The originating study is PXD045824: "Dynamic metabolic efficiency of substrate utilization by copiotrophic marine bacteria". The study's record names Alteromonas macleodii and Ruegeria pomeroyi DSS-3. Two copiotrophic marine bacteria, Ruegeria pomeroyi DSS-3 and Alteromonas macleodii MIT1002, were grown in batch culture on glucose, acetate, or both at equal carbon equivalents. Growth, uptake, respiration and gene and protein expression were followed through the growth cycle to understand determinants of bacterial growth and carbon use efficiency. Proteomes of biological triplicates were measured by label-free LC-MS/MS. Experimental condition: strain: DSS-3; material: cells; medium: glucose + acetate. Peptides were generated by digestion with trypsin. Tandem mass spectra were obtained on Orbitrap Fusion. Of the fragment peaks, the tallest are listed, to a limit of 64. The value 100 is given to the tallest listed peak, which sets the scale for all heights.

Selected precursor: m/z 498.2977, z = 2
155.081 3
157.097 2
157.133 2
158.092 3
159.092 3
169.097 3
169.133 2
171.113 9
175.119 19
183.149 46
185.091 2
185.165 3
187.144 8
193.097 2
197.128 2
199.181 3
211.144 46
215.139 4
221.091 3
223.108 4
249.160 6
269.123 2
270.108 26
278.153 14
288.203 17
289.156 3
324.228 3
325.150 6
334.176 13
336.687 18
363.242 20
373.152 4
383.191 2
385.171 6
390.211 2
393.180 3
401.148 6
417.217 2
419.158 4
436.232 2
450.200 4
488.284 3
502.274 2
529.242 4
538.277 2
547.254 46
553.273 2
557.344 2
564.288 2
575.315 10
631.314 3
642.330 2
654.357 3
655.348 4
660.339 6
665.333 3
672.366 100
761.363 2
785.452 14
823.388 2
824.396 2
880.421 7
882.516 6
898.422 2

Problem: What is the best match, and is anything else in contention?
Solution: LPIPSAEIR [secure, 99%]

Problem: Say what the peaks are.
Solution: 672.366 -> y6, 183.149 -> a2, 211.144 -> b2, 175.119 -> y1, 336.687 -> y6++, 288.203 -> y2, 785.452 -> y7, 575.315 -> y5, 385.171 -> internal PSAE, 324.228 -> b3, 158.092 -> y1-NH3, 654.357 -> y6-H2O, 488.284 -> y4, 157.097 -> internal PS-CO, 185.091 -> internal PS

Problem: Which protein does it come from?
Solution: Uncharacterized protein (SPO2280, Q5LR51, Ruegeria pomeroyi), residues 218 to 226.

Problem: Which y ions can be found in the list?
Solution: y1, y2, y4, y5, y6 and y7.

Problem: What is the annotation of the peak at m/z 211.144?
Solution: The signal at m/z 211.144 is annotated b2: the first 2 residues (LP), charge 1+.